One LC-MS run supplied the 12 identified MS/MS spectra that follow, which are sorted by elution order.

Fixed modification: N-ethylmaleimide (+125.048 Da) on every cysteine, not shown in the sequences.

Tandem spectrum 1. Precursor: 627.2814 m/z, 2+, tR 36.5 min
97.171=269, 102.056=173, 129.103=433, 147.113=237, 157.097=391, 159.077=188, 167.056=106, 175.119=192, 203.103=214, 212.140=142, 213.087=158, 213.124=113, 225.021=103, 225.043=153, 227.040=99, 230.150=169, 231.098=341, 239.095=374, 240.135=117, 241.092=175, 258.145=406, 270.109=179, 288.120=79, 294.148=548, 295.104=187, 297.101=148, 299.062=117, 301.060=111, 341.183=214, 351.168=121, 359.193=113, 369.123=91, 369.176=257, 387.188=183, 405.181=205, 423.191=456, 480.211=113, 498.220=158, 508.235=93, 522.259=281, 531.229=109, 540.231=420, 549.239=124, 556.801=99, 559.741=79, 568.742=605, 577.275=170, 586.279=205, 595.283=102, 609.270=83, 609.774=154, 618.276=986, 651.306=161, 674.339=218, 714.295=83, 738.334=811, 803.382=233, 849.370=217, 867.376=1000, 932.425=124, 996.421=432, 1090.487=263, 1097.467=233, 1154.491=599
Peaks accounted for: 147.113 (y1+); 294.148 (y2+); 423.191 (y3+); 522.259 (y4+); 651.306 (y5+); 738.334 (y6+); 867.376 (y7+); 996.421 (y8+); 1097.467 (y9+); 549.239 (y9++); 1154.491 (y10+); 157.097 (b2+); 258.145 (b3+); 387.188 (b4+); 405.181 (y3-H2O+); 674.339 (y6-CH4SO+); 803.382 (y7-CH4SO+); 849.370 (y7-H2O+); 932.425 (y8-CH4SO+); 540.231 (y9-H2O++); 1090.487 (y10-CH4SO+); 568.742 (y10-H2O++); 240.135 (b3-H2O+); 369.176 (b4-H2O+); 498.220 (b5-H2O+); 714.295 (b7-H2O+); 129.103 (a2+); 230.150 (a3+); 359.193 (a4+); 595.283 (parent-CH4SO++); 618.276 (parent-H2O++); 159.077 (int(GT)); 203.103 (int(TE-CO)); 213.087 (int(TE-H2O)); 231.098 (int(TE)); 270.109 (int(GTE-H2O)); 288.120 (int(GTE)); 102.056 (imm. E)
Assignment: VGTEESEVEM(+15.99)K (secure, 99%)
Error: -0.8 ppm | Protein match: Fiery mountain, isoform D (fmt, M9PEH8) | Neutral mass: 1252.548 Da

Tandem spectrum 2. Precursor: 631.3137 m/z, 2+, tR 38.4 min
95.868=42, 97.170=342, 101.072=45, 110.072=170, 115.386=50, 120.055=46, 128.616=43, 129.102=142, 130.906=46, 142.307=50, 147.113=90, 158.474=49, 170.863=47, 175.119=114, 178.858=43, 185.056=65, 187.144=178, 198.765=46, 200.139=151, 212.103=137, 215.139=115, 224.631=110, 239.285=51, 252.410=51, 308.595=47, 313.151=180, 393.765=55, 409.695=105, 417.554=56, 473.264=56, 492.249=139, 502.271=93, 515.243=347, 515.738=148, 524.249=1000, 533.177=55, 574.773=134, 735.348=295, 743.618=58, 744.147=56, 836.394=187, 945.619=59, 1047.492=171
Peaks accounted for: 175.119 (y1+); 735.348 (y6+); 836.394 (y7+); 1047.492 (y9+); 524.249 (y9++); 574.773 (y10++); 215.139 (b2+); 409.695 (y7-H2O++); 492.249 (y9-CH4SO++); 515.243 (y9-H2O++); 515.738 (y9-NH3++); 187.144 (a2+); 212.103 (int(PN)); 313.151 (int(TPN)); 101.072 (imm. Q)
Assignment: ITPNTPTSQM(+15.99)R (secure, 98%)
Error: -0.3 ppm | Neutral mass: 1260.613 Da

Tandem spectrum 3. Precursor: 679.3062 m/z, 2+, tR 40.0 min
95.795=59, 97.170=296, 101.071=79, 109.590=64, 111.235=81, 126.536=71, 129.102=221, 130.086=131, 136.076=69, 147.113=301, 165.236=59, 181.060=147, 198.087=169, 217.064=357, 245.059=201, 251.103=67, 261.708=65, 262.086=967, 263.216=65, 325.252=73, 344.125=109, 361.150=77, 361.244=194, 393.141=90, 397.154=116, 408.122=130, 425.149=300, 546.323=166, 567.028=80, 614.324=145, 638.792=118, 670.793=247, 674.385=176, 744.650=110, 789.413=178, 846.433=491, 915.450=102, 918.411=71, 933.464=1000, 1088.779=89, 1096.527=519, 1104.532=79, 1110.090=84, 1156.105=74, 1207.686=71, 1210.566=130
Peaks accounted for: 147.113 (y1+); 361.244 (y3+); 546.323 (y5+); 674.385 (y6+); 789.413 (y7+); 846.433 (y8+); 933.464 (y9+); 1096.527 (y10+); 1210.566 (y11+); 262.086 (b2+); 425.149 (b3+); 129.102 (y1-H2O+); 130.086 (y1-NH3+); 915.450 (y9-H2O+); 198.087 (b2-CH4SO+); 245.059 (b2-NH3+); 361.150 (b3-CH4SO+); 408.122 (b3-NH3+); 397.154 (a3+); 670.793 (parent-NH3++); 251.103 (int(YS)); 101.071 (imm. Q); 136.076 (imm. Y)
Assignment: M(+15.99)NYSGDQGQTIK (secure, 99%)
Error: -0.1 ppm | Protein match: Protein purity of essence (poe, Q9VLT5) | Neutral mass: 1356.598 Da

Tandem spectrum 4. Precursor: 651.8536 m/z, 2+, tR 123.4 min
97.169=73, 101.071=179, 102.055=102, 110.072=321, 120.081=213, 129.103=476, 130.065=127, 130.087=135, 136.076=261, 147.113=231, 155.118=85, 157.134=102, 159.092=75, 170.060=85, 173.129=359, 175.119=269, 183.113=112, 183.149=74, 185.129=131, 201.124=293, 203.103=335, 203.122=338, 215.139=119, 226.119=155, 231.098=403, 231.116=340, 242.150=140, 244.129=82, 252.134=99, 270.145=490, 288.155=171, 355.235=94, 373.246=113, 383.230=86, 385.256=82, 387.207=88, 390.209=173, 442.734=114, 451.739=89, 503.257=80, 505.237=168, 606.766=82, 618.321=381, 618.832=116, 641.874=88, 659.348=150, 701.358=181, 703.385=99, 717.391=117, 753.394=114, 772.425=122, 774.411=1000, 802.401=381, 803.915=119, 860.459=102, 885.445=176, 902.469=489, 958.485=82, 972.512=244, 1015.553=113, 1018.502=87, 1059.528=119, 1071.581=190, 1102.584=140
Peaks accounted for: 175.119 (y1+); 390.209 (y3+); 505.237 (y4+); 618.321 (y5+); 717.391 (y6+); 774.411 (y7+); 902.469 (y8+); 451.739 (y8++); 1015.553 (y9+); 1102.584 (y10+); 201.124 (b2+); 288.155 (b3+); 885.445 (y8-NH3+); 442.734 (y8-H2O++); 183.113 (b2-H2O+); 270.145 (b3-H2O+); 383.230 (b4-H2O+); 173.129 (a2+); 101.071 (imm. Q)
Assignment: LSSLQGVLDNTR (secure, 99%)
Error: -1.0 ppm | Neutral mass: 1301.693 Da

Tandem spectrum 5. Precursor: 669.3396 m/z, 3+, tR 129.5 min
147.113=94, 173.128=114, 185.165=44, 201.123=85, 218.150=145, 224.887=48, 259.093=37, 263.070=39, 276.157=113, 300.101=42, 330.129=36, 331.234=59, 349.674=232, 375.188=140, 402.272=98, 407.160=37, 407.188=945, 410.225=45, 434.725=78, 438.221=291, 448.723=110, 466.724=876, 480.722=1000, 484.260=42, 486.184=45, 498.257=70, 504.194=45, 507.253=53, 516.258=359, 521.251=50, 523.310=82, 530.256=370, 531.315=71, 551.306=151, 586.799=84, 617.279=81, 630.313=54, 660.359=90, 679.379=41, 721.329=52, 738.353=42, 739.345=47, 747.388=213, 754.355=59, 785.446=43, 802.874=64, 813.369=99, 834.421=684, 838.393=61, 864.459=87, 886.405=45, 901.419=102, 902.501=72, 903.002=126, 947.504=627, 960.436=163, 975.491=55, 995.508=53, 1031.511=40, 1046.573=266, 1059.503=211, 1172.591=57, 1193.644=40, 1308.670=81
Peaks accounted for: 147.113 (y1+); 218.150 (y2+); 331.234 (y3+); 402.272 (y4+); 531.315 (y5+); 660.359 (y6+); 747.388 (y7+); 834.421 (y8+); 947.504 (y9+); 1046.573 (y10+); 1193.644 (y11+); 1308.670 (y12+); 438.221 (b4+); 551.306 (b5+); 276.157 (b5++); 349.674 (b6++); 813.369 (b7+); 407.188 (b7++); 960.436 (b8+); 480.722 (b8++); 1059.503 (b9+); 530.256 (b9++); 1172.591 (b10+); 586.799 (b10++); 630.313 (b11++); 738.353 (b13++); 802.874 (b14++); 838.393 (b15++); 201.123 (y2-NH3+); 995.508 (b9-CH4SO+); 521.251 (b9-H2O++); 410.225 (a4+); 523.310 (a5+); 1031.511 (a9+); 259.093 (int(EE)); 263.070 (int(M(+15.99)D)); 330.129 (int(EEA))
Assignment: RSGHIM(+15.99)DFVISSEEAIAK (secure, 99%)
Error: +1.5 ppm | Neutral mass: 2004.997 Da

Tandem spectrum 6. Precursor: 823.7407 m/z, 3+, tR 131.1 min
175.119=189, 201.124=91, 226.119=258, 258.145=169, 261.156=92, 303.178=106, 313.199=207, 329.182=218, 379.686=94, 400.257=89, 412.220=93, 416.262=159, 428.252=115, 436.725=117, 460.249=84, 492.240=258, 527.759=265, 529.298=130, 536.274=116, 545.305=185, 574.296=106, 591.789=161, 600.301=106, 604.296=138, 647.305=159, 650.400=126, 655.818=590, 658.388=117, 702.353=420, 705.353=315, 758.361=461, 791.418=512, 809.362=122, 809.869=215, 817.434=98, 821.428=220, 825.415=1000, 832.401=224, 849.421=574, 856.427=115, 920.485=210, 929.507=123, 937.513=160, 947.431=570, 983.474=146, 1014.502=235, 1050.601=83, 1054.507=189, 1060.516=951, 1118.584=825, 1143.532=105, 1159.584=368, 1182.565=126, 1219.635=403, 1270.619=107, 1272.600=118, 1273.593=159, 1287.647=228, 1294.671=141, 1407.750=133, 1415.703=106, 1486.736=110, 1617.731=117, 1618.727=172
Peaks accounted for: 604.296 (y5+); 832.401 (y7+); 947.431 (y8+); 1060.516 (y9+); 1159.584 (y10+); 1287.647 (y11+); 1415.703 (y12+); 1486.736 (y13+); 856.427 (y15++); 313.199 (b3+); 758.361 (b7+); 379.686 (b7++); 983.474 (b9+); 492.240 (b9++); 1054.507 (b10+); 527.759 (b10++); 1182.565 (b11+); 591.789 (b11++); 655.818 (b12++); 705.353 (b13++); 201.124 (y2-NH3+); 329.182 (y3-H2O+); 1270.619 (y11-NH3+); 791.418 (b8-CH4SO+); 647.305 (b12-NH3++); 226.119 (int(PQ))
Assignment: VGRPSNM(+15.99)PQAQQVIDEVQEEAK (probable, 90%)
Error: +1.5 ppm | Protein match: Poly(U)-binding-splicing factor hfp (hfp, Q8T6B9) | Neutral mass: 2468.200 Da

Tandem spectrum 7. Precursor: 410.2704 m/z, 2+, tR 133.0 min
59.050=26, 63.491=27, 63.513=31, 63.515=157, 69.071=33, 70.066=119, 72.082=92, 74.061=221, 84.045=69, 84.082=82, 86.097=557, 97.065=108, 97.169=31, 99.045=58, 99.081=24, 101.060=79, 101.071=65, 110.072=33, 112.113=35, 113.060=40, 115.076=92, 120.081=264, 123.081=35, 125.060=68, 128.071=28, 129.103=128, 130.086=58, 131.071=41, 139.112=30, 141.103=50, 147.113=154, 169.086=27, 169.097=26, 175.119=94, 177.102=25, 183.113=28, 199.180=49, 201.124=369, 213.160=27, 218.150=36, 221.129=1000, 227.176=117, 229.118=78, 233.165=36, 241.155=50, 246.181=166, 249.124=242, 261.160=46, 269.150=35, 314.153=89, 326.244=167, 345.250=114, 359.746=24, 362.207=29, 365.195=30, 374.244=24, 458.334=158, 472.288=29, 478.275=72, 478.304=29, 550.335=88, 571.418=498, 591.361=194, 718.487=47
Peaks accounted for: 147.113 (y1+); 246.181 (y2+); 345.250 (y3+); 458.334 (y4+); 571.418 (y5+); 718.487 (y6+); 359.746 (y6++); 249.124 (b2+); 362.207 (b3+); 129.103 (y1-H2O+); 130.086 (y1-NH3+); 74.061 (a1+); 221.129 (a2+); 199.180 (int(LI-CO)); 213.160 (int(IV)); 227.176 (int(LI)); 233.165 (int(FL-CO)); 261.160 (int(FL)); 326.244 (int(LIV)); 374.244 (int(FLI)); 72.082 (imm. V); 84.082 (imm. K-NH3); 86.097 (imm. L/I); 120.081 (imm. F)
Assignment: TFLIVVK (secure, 99%)
Error: -0.4 ppm | Protein match: phosphatidylinositol 3-kinase (Pi3K92E, H1ZY88) | Neutral mass: 818.526 Da

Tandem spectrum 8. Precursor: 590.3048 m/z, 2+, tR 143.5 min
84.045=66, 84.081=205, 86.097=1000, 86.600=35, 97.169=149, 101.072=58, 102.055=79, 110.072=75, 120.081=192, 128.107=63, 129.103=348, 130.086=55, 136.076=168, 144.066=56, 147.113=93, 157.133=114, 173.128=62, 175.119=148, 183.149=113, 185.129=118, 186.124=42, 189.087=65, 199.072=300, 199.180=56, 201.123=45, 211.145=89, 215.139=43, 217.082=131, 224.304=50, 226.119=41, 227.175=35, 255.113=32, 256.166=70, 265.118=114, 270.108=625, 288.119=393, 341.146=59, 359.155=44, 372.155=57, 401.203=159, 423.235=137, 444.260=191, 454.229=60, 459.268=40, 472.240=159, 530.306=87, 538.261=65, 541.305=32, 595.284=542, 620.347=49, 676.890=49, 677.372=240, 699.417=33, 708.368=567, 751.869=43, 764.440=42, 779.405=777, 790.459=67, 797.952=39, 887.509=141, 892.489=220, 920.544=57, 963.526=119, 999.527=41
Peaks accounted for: 175.119 (y1+); 423.235 (y3+); 538.261 (y4+); 595.284 (y5+); 708.368 (y6+); 779.405 (y7+); 892.489 (y8+); 963.526 (y9+); 217.082 (b2+); 288.119 (b3+); 401.203 (b4+); 472.240 (b5+); 199.072 (b2-H2O+); 270.108 (b3-H2O+); 454.229 (b5-H2O+); 189.087 (a2+); 157.133 (int(AL-CO)); 185.129 (int(AL)); 256.166 (int(ALA)); 86.097 (imm. L/I); 120.081 (imm. F)
Assignment: DTALALGDFTR (secure, 99%)
Error: +1.6 ppm | Neutral mass: 1178.595 Da

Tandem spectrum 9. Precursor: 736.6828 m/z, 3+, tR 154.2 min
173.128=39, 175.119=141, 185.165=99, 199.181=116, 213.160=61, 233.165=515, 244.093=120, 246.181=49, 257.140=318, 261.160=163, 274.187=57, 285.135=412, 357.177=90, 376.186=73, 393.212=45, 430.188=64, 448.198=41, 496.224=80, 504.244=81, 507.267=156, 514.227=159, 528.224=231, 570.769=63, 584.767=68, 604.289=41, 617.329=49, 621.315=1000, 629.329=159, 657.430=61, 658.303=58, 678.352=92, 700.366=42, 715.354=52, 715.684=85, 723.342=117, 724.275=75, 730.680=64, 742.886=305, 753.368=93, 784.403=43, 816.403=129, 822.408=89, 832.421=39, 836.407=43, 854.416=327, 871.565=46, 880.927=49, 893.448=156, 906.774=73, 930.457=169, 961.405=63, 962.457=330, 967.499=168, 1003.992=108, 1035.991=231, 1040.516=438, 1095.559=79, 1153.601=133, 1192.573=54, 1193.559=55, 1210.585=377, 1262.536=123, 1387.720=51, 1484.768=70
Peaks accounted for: 175.119 (y1+); 507.267 (y4+); 723.342 (y6+); 822.408 (y7+); 893.448 (y8+); 1040.516 (y9+); 1153.601 (y10+); 1387.720 (y12+); 1484.768 (y13+); 742.886 (y13++); 816.403 (y14++); 880.927 (y15++); 962.457 (y16++); 1035.991 (y17++); 285.135 (b2+); 448.198 (b3+); 724.275 (b5+); 528.224 (b8++); 584.767 (b9++); 658.303 (b10++); 604.289 (y5-H2O+); 784.403 (y14-CH4SO++); 930.457 (y16-CH4SO++); 1003.992 (y17-CH4SO++); 430.188 (b3-H2O+); 257.140 (a2+); 715.354 (parent-CH4SO+++); 730.680 (parent-H2O+++); 233.165 (int(IF-CO)); 261.160 (int(IF)); 715.684 (parent-CH4SO+++ M+1)
Assignment: HFYEM(+15.99)PPHIFAVTDNAFR (secure, 99%)
Error: +0.3 ppm | Neutral mass: 2207.027 Da

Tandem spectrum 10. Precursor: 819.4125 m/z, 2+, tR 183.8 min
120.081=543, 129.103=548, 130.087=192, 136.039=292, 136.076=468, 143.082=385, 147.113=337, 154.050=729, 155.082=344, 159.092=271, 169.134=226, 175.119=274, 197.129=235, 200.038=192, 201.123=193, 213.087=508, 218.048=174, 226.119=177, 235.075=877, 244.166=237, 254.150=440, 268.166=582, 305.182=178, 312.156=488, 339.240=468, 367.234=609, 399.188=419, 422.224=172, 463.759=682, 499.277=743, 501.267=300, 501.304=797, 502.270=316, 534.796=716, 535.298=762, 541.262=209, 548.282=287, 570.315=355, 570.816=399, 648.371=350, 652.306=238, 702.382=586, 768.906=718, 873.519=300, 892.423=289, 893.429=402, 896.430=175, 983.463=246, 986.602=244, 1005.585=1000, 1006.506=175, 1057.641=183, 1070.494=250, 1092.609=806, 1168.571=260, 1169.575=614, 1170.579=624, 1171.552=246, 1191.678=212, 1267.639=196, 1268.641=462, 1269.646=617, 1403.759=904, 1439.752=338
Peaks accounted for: 147.113 (y1+); 305.182 (y3+); 501.304 (y5+); 648.371 (y6+); 1005.585 (y9+); 1092.609 (y10+); 1191.678 (y11+); 1403.759 (y13+); 702.382 (y13++); 235.075 (b2+); 129.103 (y1-H2O+); 130.087 (y1-NH3+); 201.123 (y2-NH3+); 1170.579 (b11-CH4SO+); 1269.646 (b12-CH4SO+); 312.156 (int(PDV)); 399.188 (int(PDVS)); 120.081 (imm. F)
Assignment: SM(+15.99)PDVSPFLFPVSAK (secure, 99%)
Error: -4.0 ppm | Neutral mass: 1636.810 Da

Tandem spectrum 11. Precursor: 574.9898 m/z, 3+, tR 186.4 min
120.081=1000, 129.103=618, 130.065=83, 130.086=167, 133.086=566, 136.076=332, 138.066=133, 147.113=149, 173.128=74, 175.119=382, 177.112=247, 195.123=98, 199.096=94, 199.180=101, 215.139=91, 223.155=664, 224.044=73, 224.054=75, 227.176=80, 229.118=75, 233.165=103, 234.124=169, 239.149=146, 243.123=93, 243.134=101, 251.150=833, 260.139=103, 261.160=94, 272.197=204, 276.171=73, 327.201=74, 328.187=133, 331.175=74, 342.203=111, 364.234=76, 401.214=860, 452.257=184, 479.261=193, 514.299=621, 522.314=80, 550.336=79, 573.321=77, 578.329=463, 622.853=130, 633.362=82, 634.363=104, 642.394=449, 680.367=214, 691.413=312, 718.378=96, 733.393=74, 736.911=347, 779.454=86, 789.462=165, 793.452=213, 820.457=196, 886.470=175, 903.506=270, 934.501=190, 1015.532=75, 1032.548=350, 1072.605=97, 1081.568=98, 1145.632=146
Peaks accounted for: 175.119 (y1+); 401.214 (y3+); 514.299 (y4+); 642.394 (y5+); 789.462 (y6+); 903.506 (y7+); 452.257 (y7++); 1032.548 (y8+); 1145.632 (y9+); 573.321 (y9++); 622.853 (y10++); 680.367 (y11++); 736.911 (y12++); 793.452 (y13++); 251.150 (b2+); 364.234 (b3+); 479.261 (b4+); 578.329 (b5+); 691.413 (b6+); 820.457 (b7+); 934.501 (b8+); 1081.568 (b9+); 886.470 (y7-NH3+); 223.155 (a2+); 550.336 (a5+); 199.180 (int(LL-CO)); 215.139 (int(IE-CO)); 227.176 (int(LL)); 229.118 (int(LD)); 243.134 (int(IE)); 276.171 (int(FK)); 328.187 (int(LDV)); 342.203 (int(LLD)); 120.081 (imm. F)
Assignment: HLLDVIENFKIPER (secure, 99%)
Error: +0.6 ppm | Protein match: Protein HBS1 (HBS1, Q9W074) | Neutral mass: 1721.948 Da

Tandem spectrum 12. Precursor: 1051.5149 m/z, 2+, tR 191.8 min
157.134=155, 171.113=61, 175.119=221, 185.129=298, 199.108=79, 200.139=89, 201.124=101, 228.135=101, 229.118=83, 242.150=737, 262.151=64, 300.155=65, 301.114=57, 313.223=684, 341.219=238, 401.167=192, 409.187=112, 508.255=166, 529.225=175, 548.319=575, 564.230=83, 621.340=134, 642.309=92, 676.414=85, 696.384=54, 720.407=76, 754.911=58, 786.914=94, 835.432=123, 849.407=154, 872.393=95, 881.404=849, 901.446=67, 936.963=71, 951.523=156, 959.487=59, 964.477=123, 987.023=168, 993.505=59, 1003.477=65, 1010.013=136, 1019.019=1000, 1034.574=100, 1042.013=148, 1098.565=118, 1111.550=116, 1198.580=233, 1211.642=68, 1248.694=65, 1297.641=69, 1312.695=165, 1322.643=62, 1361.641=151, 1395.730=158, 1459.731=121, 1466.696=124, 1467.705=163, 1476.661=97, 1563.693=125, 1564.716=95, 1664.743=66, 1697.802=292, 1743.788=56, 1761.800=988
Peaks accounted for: 175.119 (y1+); 262.151 (y2+); 409.187 (y3+); 508.255 (y4+); 621.340 (y5+); 720.407 (y6+); 835.432 (y7+); 964.477 (y8+); 1111.550 (y9+); 1198.580 (y10+); 1361.641 (y11+); 1476.661 (y12+); 1563.693 (y13+); 1664.743 (y14+); 1761.800 (y15+); 881.404 (y15++); 185.129 (b2+); 242.150 (b3+); 341.219 (b4+); 1297.641 (y11-CH4SO+); 1697.802 (y15-CH4SO+); 1743.788 (y15-H2O+); 849.407 (y15-CH4SO++); 872.393 (y15-H2O++); 157.134 (a2+); 313.223 (a4+); 171.113 (int(LG)); 199.108 (int(PT)); 401.167 (int(PTSD)); 564.230 (int(PTSDY))
Assignment: ALGVPTSDYSFEDVIVM(+15.99)SR (probable, 90%)
Error: +5.5 ppm | Protein match: Lysophosphatidylcholine acyltransferase (LPCAT, Q0KHU5) | Neutral mass: 2101.015 Da

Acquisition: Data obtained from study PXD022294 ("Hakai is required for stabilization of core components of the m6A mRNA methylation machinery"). The sample under study is from Drosophila melanogaster. The proteins underwent trypsin digestion. These are HCD spectra acquired on Q Exactive Plus.